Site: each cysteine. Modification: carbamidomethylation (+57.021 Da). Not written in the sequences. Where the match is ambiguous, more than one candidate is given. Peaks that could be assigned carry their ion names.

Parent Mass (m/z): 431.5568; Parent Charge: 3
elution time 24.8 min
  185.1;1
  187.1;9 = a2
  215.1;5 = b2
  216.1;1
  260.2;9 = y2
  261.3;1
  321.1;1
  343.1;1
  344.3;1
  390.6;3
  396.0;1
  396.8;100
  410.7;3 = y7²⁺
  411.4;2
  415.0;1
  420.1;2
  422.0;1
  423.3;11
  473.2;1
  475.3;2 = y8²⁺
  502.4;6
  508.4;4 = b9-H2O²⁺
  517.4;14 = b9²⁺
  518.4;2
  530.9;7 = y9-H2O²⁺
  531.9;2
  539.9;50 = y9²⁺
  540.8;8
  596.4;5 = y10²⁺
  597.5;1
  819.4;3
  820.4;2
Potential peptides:
1. TLEESKETDIK | very strong, 99%
Modified residues: none | Theoretical neutral mass: 1291.6507 Da | Precursor error: -1.7 ppm | Share of listed intensity explained: 41% | Backbone bonds with an ion: 5 of 10 | Source protein: E3 ubiquitin-protein ligase HUWE1 (Huwe1, Q7TMY8) | Location: 1703-1713

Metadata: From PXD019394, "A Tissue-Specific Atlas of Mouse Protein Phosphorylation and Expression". The sample originates from Mus musculus. Sample details: run type: fraction series; material: brain; extract: whole proteome, in-gel tryptic digest; fraction: 1. Protease for the digest: trypsin. The instrument was LTQ Orbitrap, and the fragmentation method was CID. MS2 resolution: low (0.5 m/z tolerance).